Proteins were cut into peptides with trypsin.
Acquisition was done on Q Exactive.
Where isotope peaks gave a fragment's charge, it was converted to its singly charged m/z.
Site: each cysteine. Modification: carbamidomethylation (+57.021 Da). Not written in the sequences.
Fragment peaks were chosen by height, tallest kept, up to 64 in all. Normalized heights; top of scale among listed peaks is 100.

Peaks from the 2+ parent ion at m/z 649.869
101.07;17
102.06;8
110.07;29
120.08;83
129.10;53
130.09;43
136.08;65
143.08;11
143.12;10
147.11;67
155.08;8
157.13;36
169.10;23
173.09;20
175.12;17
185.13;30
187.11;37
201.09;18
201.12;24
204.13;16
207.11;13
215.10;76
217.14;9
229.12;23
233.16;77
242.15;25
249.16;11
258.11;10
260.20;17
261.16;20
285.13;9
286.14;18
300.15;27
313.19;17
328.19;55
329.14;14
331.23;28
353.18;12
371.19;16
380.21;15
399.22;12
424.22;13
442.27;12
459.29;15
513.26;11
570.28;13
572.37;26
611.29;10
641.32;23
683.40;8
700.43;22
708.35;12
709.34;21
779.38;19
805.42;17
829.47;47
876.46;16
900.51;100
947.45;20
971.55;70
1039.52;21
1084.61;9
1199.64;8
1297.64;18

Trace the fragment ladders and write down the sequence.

For precursor m/z 649.869 and charge 2+: neutral mass 1297.723 Da.

Stepping through the y ions from the C-terminus, beginning from water plus a proton (19.018):
y1 147.11: +128.09 = K
y2 260.20: +113.09 = L/I
y3 331.23: +71.03 = A
y4 459.29: +128.06 = Q
y5 572.37: +113.08 = L/I
y6 700.43: +128.06 = Q
y7 829.47: +129.04 = E
y8 900.51: +71.04 = A
y9 971.55: +71.04 = A
Going from the last y ion to the whole peptide (MH+): 327.18 = residues left unassigned

For the b series, read from the N-terminus and start from a proton (1.007):
b2 215.10: +214.09 = perhaps D + V (order unknown)
b3 328.19: +113.09 = L/I
b4 399.22: +71.03 = A

Reading, N- to C-terminus: (214.09 Da)LAAEQLQALK (unresolved stretches are given as masses). Read L as L or I.

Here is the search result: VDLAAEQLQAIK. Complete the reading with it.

VD weighs 214.095, for the gap of 214.09.
Peptide mass: 1297.724 Da (calculated).

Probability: 0.99
What each peak is:
| m/z | ion |
|---|---|
| 900.51 | y8 |
| 215.10 | b2 |
| 971.55 | y9 |
| 147.11 | y1 |
| 328.19 | b3 |
| 129.10 | y1-H2O |
| 829.47 | y7 |
| 130.09 | y1-NH3 |
| 187.11 | a2 |
| 157.13 | int LA-CO |
| 185.13 | int LA |
| 331.23 | y3 |
| 300.15 | int DLA |
| 572.37 | y5 |
| 242.15 | int QL |
| 201.12 | int DL-CO |
| 229.12 | int DL |
| 700.43 | y6 |
| 709.34 | b7-H2O |
| 173.09 | int AE-CO |
| 201.09 | int AE |
| 260.20 | y2 |
| 101.07 | Imm-Q |
| 313.19 | int LQA |
| 371.19 | int EQL |
| 459.29 | y4 |
| 329.14 | int AEQ |
| 353.18 | int EQL-H2O |
| 399.22 | b4 |
| 143.08 | int AA |
| 258.11 | int EQ |
| 102.06 | Imm-E |
| 683.40 | y6-NH3 |